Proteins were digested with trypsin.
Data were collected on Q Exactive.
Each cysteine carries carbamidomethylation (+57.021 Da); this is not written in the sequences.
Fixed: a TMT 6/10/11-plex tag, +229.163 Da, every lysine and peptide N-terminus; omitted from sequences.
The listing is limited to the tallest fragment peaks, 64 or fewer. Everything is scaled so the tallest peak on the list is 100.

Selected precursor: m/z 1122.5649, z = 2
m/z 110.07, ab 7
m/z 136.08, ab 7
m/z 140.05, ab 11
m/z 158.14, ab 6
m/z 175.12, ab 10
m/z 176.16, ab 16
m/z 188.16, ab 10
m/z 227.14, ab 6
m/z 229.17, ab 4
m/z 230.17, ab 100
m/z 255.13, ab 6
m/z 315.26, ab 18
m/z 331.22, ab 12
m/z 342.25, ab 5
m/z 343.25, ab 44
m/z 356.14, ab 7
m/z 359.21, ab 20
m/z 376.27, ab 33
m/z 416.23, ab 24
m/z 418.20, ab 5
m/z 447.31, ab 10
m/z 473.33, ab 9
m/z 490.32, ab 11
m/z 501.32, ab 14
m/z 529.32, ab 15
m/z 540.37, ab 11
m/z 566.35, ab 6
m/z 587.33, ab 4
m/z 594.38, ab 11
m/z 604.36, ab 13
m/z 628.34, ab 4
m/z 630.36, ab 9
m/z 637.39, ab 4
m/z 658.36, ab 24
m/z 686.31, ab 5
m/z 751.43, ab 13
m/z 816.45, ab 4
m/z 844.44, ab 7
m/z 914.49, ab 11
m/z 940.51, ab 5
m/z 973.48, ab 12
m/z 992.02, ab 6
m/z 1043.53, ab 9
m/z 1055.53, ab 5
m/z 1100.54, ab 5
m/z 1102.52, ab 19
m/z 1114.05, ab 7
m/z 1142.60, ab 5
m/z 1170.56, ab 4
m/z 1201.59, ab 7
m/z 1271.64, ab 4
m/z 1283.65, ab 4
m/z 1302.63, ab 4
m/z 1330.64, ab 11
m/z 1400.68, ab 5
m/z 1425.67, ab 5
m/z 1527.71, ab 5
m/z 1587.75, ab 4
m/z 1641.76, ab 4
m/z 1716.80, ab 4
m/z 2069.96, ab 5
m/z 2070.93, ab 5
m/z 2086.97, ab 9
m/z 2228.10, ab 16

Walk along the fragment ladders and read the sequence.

A neutral mass of 2243.115 Da follows from the precursor at m/z 1122.5649 with charge 2+.

y ions: C-terminus first, starting mass water plus a proton (19.018):
y1 376.27: +357.25 = K(+229.16)
y2 490.32: +114.05 = N
y3 604.36: +114.04 = N
y4 751.43: +147.07 = F
y5 914.49: +163.06 = Y
y6 1043.53: +129.04 = E
y7 1142.60: +99.07 = V
y8 1271.64: +129.04 = E
y9 1400.68: +129.04 = E
MH+ exceeds the last y ion by 843.44, corresponding to residues not identified by this step

b series, N-terminal end first, starting from the mass of a proton (1.007):
b1 359.21: +358.20 = E with the terminal +229.16
b2 416.23: +57.02 = G
b3 529.32: +113.09 = L/I
b4 658.36: +129.04 = E
b5 844.44: +186.08 = W
b6 973.48: +129.04 = E
b7 1102.52: +129.04 = E
b8 1201.59: +99.07 = V
b9 1330.64: +129.05 = E

The matched peptide is EGIEWEEVEYFNNK, calculated mass 2243.115 Da. Caveat: nothing in these steps tells L from I.

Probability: 99%
Peak labels: [(376.27, "y(1)"), (490.32, "y(2)"), (604.36, "y(3)"), (751.43, "y(4)"), (914.49, "y(5)"), (1043.53, "y(6)"), (1142.60, "y(7)"), (1271.64, "y(8)"), (1400.68, "y(9)"), (359.21, "b(1)"), (416.23, "b(2)"), (529.32, "b(3)"), (658.36, "b(4)"), (844.44, "b(5)"), (973.48, "b(6)"), (1102.52, "b(7)"), (1201.59, "b(8)"), (1330.64, "b(9)"), (587.33, "y(3)-NH3"), (331.22, "a(1)"), (501.32, "a(3)"), (630.36, "a(4)"), (816.45, "a(5)"), (1302.63, "a(9)"), (1114.05, "p-NH3²⁺"), (136.08, "Y immonium"), (230.17, "intact tag")]